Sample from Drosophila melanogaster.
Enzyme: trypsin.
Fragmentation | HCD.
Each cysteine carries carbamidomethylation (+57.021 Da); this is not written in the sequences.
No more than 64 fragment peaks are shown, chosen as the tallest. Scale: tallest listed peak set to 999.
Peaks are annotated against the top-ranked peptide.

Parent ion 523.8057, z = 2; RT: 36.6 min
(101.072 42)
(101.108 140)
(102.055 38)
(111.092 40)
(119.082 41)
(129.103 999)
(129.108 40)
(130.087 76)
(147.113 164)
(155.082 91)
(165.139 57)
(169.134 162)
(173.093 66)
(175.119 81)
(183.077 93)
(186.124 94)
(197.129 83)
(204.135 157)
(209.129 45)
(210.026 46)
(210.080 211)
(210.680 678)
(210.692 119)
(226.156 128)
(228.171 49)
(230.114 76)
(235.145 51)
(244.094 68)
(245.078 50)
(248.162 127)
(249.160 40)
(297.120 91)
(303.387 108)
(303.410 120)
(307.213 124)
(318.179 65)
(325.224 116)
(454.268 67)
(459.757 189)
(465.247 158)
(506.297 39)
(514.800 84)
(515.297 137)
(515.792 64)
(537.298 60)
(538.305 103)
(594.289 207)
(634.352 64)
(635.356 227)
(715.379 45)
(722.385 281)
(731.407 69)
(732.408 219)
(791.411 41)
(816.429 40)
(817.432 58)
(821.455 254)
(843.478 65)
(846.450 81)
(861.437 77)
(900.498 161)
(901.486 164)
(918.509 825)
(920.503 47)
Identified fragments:
129.103	y1-H2O
918.509	y8
722.385	y6
821.455	y7
594.289	y5
459.757	y8^2
147.113	y1
901.486	y8-NH3
169.134	internal-PV-CO
900.498	b8
465.247	y4
204.135	y2
101.108	a1
515.297	p-NH3^2
226.156	b2
307.213	b3-H2O
325.224	b3
186.124	y2-H2O
514.800	p-H2O^2
197.129	internal-PV
130.087	y1-NH3
454.268	internal-PVKE
843.478	b7
318.179	y3
228.171	internal-VK
715.379	internal-PVKEFN
209.129	b2-NH3
102.055	immonium E
Proposed sequence: KPVKEFNGK
Probability: 0.99
Monoisotopic mass: 1045.5920 Da
Matched intensity: 59%
Backbone bonds with an ion: 8 of 8
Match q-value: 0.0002
Observed mass: 1045.597 Da